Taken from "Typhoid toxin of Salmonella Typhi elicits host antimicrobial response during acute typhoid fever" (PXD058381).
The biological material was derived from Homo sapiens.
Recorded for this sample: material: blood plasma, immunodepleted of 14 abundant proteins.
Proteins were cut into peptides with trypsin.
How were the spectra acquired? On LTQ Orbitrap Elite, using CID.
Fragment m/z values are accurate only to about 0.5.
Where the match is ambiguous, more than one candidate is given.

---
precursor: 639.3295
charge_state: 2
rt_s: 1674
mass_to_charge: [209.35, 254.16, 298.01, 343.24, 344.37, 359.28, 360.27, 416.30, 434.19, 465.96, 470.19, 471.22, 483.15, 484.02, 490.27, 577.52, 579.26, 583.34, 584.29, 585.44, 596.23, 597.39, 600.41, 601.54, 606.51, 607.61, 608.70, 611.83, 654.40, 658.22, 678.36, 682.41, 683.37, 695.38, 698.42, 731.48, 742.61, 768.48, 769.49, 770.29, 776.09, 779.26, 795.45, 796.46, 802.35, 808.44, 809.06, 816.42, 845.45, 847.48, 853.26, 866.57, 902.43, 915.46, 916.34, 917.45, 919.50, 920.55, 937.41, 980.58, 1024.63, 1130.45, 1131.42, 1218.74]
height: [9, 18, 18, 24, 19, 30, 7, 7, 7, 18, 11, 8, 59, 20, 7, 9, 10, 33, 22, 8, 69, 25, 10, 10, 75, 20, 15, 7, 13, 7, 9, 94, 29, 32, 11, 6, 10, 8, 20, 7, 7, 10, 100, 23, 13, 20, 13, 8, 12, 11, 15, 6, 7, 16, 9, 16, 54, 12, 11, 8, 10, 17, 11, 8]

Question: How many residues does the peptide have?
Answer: A total of 11 residues.

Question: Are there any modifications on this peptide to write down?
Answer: Yes, the peptide is modified: trioxidation on C10.

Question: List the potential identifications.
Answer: RPSEIVIGQC(+47.98)K, probability 90%

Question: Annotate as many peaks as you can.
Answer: 298.01 -> y2, 483.15 -> y4, 596.23 -> y5, 695.38 -> y6, 808.44 -> y7, 937.41 -> y8, 1024.63 -> y9, 254.16 -> b2, 470.19 -> b4, 583.34 -> b5, 682.41 -> b6, 795.45 -> b7, 980.58 -> b9, 579.26 -> y5-NH3, 654.40 -> a6, 484.02 -> y4 iso1, 597.39 -> y5 iso1, 683.37 -> b6 iso1, 796.46 -> b7 iso1

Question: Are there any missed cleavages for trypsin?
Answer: Zero missed sites.

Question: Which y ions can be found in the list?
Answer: y2, y4, y5, y6, y7, y8 and y9.